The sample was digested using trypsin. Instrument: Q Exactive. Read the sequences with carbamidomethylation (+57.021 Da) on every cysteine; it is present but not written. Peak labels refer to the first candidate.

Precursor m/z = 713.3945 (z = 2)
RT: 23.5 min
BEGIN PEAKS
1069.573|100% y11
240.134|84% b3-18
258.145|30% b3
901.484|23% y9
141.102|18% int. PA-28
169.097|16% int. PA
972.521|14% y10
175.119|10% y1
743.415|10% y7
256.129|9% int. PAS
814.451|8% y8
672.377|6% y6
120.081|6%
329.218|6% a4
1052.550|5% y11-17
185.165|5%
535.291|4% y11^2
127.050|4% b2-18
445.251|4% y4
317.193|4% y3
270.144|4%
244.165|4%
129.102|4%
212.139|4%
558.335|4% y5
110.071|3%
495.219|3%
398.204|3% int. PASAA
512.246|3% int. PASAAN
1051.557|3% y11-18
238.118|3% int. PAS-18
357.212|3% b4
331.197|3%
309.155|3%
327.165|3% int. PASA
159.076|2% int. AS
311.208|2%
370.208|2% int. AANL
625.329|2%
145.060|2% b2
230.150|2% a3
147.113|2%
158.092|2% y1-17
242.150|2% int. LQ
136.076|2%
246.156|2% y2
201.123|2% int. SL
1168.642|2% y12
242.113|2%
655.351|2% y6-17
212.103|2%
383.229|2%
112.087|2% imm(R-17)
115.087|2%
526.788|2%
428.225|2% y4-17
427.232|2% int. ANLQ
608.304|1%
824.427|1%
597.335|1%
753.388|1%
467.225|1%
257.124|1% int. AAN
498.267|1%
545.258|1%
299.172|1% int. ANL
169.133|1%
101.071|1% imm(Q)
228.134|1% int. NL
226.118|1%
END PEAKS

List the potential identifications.
GSLVPASAANLQAAR
Estimated confidence: confident, 99%
Next best: none found

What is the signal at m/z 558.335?
The ion y5 accounts for m/z 558.335: the last 5 residues (LQAAR), charge 1+.

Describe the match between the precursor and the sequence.
We calculate m/z 713.3941, so the error is +0.6 ppm.